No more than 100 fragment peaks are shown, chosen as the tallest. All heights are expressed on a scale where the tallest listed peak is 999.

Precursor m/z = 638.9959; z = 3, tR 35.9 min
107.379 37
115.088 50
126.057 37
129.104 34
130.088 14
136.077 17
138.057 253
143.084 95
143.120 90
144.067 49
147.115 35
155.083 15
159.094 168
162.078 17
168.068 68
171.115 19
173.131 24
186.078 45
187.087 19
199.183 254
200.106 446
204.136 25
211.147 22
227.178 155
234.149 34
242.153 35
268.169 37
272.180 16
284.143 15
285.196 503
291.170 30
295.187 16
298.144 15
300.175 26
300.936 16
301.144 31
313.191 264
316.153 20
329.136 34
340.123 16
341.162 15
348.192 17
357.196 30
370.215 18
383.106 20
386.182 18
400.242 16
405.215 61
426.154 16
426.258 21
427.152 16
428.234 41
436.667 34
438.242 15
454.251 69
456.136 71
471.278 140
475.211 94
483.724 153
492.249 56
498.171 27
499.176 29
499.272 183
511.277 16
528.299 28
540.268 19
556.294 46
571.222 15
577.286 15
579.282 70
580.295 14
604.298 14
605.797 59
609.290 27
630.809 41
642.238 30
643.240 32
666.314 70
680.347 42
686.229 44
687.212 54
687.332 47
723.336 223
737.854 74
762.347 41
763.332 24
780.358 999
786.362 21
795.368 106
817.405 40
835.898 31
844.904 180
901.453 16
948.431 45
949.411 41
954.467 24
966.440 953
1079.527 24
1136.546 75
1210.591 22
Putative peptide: IIVDTYGGAAHHGGGAFSGK
Confidence: near certain
PTMs: none; Formula: C85H127N25O26; Calculated mass: 1913.9384 Da; Mass error: +14.3 ppm; Matched intensity: 18%; Cleavages seen: 14 of 19; Precursor neutral mass: 1913.966 Da; Order not shown by the fragments: G8-A10, G13-A16
Identified fragments: 147.115 (y1); 204.136 (y2); 291.170 (y3); 438.242 (y4); 680.347 (y8); 817.405 (y9); 954.467 (y10); 577.286 (y13++); 1210.591 (y14); 605.797 (y14++); 687.332 (y15++); 737.854 (y16++); 795.368 (y17++); 844.904 (y18++); 901.453 (y19++); 227.178 (b2); 129.104 (y1-H2O); 130.088 (y1-NH3); 492.249 (y5-NH3); 1136.546 (y13-NH3); 786.362 (y17-H2O++); 835.898 (y18-H2O++); 199.183 (a2); 136.077 (Imm-Y)
Apparently also in the isolation window: AAGLWGGSSSGNSK, charge 2, m/z 639.82; its peaks: 143.084 (b2); 200.106 (b3); 234.149 (y2); 313.191 (b4); 348.192 (y3); 405.215 (y4); 499.272 (b5); 556.294 (b6); 579.282 (y6); 666.314 (y7); 723.336 (y8); 780.358 (y9); 966.440 (y10); 1079.527 (y11)

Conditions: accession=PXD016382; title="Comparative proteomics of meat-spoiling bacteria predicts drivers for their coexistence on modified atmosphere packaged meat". The sample: material: bacterial cells; medium: meat simulation medium; time: exponential growth phase. The proteins had been digested by trypsin. Which instrument and fragmentation? Q Exactive HF-X and HCD.